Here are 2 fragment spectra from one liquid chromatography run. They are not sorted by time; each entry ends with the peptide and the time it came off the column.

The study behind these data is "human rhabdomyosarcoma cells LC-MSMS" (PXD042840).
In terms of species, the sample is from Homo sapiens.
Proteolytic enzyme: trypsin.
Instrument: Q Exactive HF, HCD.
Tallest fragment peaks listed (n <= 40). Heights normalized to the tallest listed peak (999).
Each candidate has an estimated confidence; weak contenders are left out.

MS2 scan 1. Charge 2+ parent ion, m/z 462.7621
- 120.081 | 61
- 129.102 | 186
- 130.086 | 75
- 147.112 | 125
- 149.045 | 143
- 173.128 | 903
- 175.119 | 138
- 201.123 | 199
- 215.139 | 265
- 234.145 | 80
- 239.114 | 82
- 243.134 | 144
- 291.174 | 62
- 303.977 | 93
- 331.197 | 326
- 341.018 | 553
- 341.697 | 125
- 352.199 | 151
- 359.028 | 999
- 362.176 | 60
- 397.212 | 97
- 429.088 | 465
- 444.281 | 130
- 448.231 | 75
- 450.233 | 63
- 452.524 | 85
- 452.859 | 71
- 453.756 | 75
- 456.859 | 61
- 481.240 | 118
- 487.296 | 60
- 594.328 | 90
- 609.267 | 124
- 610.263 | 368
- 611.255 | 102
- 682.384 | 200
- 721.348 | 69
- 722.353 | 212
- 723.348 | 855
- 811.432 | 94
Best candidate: LETHLPSK (prob. 0.99)
Assignments: {"y1-H2O+": 129.102, "y1-NH3+": 130.086, "y1+": 147.112, "a2+": 215.139, "y2+": 234.145, "b2+": 243.134, "y5++": 291.174, "y3+": 331.197, "y6++": 341.697, "int(THL)": 352.199, "y7-H2O++": 397.212, "y4+": 444.281, "parent-H2O++": 453.756, "b4+": 481.240, "b5+": 594.328, "y6+": 682.384, "y7+": 811.432}
RT (min): 37.1

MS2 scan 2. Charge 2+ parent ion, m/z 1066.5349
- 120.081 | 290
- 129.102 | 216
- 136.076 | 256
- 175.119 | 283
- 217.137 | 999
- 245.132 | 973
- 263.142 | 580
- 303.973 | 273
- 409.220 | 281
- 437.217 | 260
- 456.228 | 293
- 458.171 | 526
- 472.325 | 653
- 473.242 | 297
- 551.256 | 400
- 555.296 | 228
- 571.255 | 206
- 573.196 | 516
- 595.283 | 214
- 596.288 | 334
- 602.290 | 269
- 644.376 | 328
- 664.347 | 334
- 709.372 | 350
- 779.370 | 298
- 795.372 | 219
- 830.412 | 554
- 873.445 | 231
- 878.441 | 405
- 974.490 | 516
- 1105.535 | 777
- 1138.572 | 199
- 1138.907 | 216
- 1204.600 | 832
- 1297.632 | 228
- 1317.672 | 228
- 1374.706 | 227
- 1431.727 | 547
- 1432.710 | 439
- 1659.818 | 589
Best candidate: MLLDPMGGIVMTNDGN(+0.98)AILR (prob. 0.98)
Assignments: {"y1+": 175.119, "a2+": 217.137, "b2+": 245.132, "int(PMGGI)": 456.228, "y4+": 472.325, "b4+": 473.242, "int(PMGGIV)": 555.296, "y6+": 644.376, "y16++": 830.412, "y8+": 873.445, "y9+": 974.490, "y10+": 1105.535, "y11+": 1204.600, "y12+": 1317.672, "y13+": 1374.706, "y14+": 1431.727, "y16+": 1659.818}
RT (min): 71.3